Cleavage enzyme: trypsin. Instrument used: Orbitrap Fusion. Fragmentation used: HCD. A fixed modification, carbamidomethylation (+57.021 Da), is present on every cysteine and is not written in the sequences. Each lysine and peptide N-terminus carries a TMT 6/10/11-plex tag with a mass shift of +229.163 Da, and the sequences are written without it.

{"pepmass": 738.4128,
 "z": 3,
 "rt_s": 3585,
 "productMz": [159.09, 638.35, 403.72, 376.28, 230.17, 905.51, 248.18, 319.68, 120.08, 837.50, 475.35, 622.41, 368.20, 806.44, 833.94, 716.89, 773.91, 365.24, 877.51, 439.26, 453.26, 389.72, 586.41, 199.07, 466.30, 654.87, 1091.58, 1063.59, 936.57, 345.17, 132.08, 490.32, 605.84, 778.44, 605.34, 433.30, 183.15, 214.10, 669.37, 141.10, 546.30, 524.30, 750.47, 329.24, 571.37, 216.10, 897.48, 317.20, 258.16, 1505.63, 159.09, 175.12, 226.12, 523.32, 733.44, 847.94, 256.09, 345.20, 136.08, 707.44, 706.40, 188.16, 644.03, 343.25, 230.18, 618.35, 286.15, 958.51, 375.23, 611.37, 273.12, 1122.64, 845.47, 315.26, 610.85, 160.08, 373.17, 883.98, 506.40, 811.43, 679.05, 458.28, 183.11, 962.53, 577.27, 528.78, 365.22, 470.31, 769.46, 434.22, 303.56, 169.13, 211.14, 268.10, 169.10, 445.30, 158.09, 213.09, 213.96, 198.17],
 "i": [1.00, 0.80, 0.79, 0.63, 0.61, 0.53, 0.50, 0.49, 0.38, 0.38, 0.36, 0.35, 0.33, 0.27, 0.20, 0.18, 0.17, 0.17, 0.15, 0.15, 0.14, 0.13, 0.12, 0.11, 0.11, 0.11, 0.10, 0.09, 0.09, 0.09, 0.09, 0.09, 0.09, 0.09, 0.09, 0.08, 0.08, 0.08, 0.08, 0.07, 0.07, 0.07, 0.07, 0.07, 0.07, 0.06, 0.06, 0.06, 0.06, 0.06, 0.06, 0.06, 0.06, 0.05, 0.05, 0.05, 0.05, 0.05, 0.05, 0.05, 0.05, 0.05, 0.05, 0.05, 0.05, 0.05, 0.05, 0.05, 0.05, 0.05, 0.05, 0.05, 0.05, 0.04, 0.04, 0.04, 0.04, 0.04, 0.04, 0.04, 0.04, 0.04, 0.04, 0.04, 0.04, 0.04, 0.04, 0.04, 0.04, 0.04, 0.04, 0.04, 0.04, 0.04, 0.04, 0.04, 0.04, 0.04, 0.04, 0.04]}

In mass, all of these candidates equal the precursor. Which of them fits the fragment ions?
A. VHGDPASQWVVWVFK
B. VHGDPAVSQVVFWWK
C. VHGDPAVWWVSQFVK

C; VHGDPAVWWVSQFVK.

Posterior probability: 99%
Marked peaks: y1+ (376.28), y2+ (475.35), y3+ (622.41), y4+ (750.47), y5+ (837.50), y6+ (936.57), y7+ (1122.64), y8++ (654.87), b1+ (329.24), b2+ (466.30), b3+ (523.32), b4+ (638.35), b4++ (319.68), b5++ (368.20), b6+ (806.44), b6++ (403.72), b7+ (905.51), b7++ (453.26), b8+ (1091.58), b8++ (546.30), y4-NH3+ (733.44), a6+ (778.44), a7+ (877.51), a8+ (1063.59), internal PA-CO (141.10), internal PA (169.10), internal DP (213.09), internal SQ (216.10), internal VW-CO (258.16), internal VW (286.15), internal WW-CO (345.17), internal WW (373.17), imm. F (120.08), imm. W (159.09), cleaved tag (230.17)